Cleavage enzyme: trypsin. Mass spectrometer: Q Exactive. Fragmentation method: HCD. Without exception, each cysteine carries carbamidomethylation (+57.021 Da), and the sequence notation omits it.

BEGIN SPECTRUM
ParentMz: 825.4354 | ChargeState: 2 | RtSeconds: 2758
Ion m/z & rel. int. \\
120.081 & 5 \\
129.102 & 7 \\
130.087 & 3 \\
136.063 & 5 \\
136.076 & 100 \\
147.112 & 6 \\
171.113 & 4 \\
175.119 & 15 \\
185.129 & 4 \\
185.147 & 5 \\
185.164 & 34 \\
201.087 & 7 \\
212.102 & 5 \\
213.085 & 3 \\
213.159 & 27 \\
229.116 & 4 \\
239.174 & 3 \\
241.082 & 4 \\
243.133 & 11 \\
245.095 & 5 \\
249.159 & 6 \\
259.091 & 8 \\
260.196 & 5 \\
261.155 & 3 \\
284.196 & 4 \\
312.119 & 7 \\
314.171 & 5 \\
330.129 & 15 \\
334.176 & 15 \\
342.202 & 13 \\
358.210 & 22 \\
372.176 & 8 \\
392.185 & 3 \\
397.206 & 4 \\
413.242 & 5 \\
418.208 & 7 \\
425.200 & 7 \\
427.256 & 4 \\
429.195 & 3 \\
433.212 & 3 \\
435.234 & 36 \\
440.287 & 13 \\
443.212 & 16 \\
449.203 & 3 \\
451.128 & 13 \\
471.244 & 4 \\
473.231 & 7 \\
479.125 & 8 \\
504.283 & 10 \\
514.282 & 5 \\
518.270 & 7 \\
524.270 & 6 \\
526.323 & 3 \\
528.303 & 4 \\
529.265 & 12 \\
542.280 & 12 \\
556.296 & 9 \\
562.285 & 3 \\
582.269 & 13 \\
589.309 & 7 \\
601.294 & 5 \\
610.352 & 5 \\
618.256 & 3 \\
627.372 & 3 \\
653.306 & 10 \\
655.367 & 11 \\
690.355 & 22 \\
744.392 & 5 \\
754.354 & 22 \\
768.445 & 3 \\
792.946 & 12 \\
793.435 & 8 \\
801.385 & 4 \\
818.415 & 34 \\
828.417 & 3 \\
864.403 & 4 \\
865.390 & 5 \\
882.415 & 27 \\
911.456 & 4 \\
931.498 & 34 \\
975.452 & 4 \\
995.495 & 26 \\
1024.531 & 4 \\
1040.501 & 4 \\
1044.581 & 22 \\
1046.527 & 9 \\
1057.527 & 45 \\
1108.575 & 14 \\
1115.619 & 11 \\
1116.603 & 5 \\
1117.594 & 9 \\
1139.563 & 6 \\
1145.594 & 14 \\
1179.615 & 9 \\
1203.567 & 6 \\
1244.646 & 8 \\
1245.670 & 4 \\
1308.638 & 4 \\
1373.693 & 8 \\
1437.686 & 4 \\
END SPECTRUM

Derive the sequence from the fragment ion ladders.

Precursor: m/z 825.4354; charge: 2+; neutral mass: 1648.856 Da.

We read the y series from the C-terminus, starting from water plus a proton (19.018):
y1 175.119: +156.101 = R
y3 435.234: +260.115 = a gap consistent with L/I + M(+15.99), or P + Y
y4 582.269: +147.035 = M(+15.99)
y5 653.306: +71.037 = A
y6 754.354: +101.048 = T
y7 882.415: +128.061 = Q
y8 995.495: +113.080 = L/I
y9 1108.575: +113.080 = L/I
y10 1179.615: +71.040 = A
y12 1437.686: +258.071 = a mass that would fit E + E
The last y ion falls 212.18 short of MH+, which corresponds to a gap, left open

Beginning at a proton (1.007), read the b ions from the N-terminus:
b2 213.159: +212.152 = a gap consistent with L/I + V
b3 342.202: +129.043 = E
b4 471.244: +129.042 = E
b5 542.280: +71.036 = A
b6 655.367: +113.087 = L/I
b7 768.445: +113.078 = L/I

These singly charged ions give only part of the sequence: [212.152 Da]EEALLQTAM[+15.9949][260.115 Da]R. Mass does not tell L from I, so L stands for either.

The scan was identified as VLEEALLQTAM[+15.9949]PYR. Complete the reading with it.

212.152 Da is VL, whose residues add up to 212.152.
260.115 Da is PY, whose residues add up to 260.116.
The whole peptide comes to 1648.849 Da, against 1648.856 measured.

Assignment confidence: 0.99
Marked peaks:
  136.08 immonium Y
  175.12 y1
  185.16 a2
  213.16 b2
  312.12 internal EEA-18
  314.17 internal EAL
  330.13 internal EEA
  342.20 b3
  372.18 internal LEE
  418.21 y3-17
  427.26 internal EALL
  435.23 y3
  443.21 internal LEEA
  471.24 b4
  514.28 a5
  518.27 y4-64
  524.27 b5-18
  542.28 b5
  582.27 y4
  589.31 y5-64
  627.37 a6
  653.31 y5
  655.37 b6
  690.36 y6-64
  754.35 y6
  768.45 b7
  793.44 parent-64^2
  818.42 y7-64
  864.40 y7-18
  865.39 y7-17
  882.42 y7
  931.50 y8-64
  995.50 y8
  1044.58 y9-64
  1108.58 y9
  1115.62 y10-64
  1179.62 y10
  1373.69 y12-64
  1437.69 y12